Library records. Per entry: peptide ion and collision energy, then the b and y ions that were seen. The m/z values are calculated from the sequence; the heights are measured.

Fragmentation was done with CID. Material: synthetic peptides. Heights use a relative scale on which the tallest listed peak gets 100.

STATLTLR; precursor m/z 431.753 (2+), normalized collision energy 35
175.119 3 y1
189.087 28 b2
260.124 6 b3
288.203 8 y2
302.195 1 y5++
337.713 6 y6++
361.172 13 b4
388.237 3 y7++
389.251 41 y3
474.256 15 b5
502.335 28 y4
575.304 4 b6
603.382 37 y5
674.420 100 y6
688.388 2 b7
775.467 1 y7

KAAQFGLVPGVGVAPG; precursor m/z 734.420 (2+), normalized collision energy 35
244.129 5 y3
271.176 1 b3
343.198 1 y4
399.235 1 b4
400.219 2 y5
408.242 1 b8++
485.279 1 b10++
499.287 1 y6
534.814 1 b11++
546.303 2 b5
556.309 1 y7
563.324 4 b12++
603.325 1 b6
612.859 14 b13++
648.377 100 b14++
653.362 71 y8
696.904 16 b15++
716.409 17 b7
752.430 11 y9
815.477 80 b8
865.514 1 y10
912.530 1 b9
922.536 2 y11
969.552 1 b10
1068.620 11 b11
1069.604 6 y12
1125.641 2 b12
1197.663 1 y13
1224.710 21 b13
1268.700 1 y14
1295.747 68 b14

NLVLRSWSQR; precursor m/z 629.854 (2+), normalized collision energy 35
228.134 32 b2
298.698 1 b5++
303.178 6 y2
327.203 65 b3
332.164 1 y5++
342.214 1 b6++
390.210 17 y3
410.215 4 y6++
435.253 2 b7++
440.287 4 b4
466.757 6 y7++
478.769 1 b8++
516.291 28 y8++
572.833 21 y9++
576.289 32 y4
596.388 41 b5
663.321 100 y5
683.420 15 b6
819.422 7 y6
869.499 36 b7
932.506 7 y7
956.531 27 b8
1031.574 2 y8
1084.590 82 b9
1144.659 1 y9

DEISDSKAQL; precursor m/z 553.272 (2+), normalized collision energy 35
245.077 58 b2
260.160 4 y2
331.179 5 y6++
331.198 5 y3
358.161 38 b3
374.695 1 y7++
388.177 1 b7++
423.696 2 b8++
431.237 22 y8++
445.193 16 b4
459.293 6 y4
487.725 83 b9++
495.759 1 y9++
546.325 13 y5
560.220 2 b5
647.252 6 b6
661.352 19 y6
748.384 100 y7
775.347 5 b7
846.384 13 b8
861.468 38 y8
974.443 26 b9

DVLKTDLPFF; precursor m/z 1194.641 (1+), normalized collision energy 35
410.207 4 y3
456.282 4 b4
523.292 4 y4
557.329 11 b5
638.318 1 y5
672.356 28 b6
739.366 5 y6
785.440 100 b7
867.461 18 y7
882.493 5 b8
980.545 12 y8
1029.562 22 b9
1079.614 13 y9

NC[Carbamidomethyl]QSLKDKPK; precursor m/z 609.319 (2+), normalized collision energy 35
244.166 51 y2
275.081 26 b2
308.195 1 y5++
366.179 1 b6++
372.261 58 y3
403.139 13 b3
408.253 2 y7++
423.692 1 b7++
472.282 12 y8++
487.287 32 y4
487.740 32 b8++
490.171 14 b4
536.266 27 b9++
552.298 40 y9++
603.255 1 b5
615.382 11 y5
728.466 17 y6
731.350 9 b6
815.499 49 y7
846.377 99 b7
943.557 24 y8
974.472 100 b8
1071.525 4 b9
1103.588 1 y9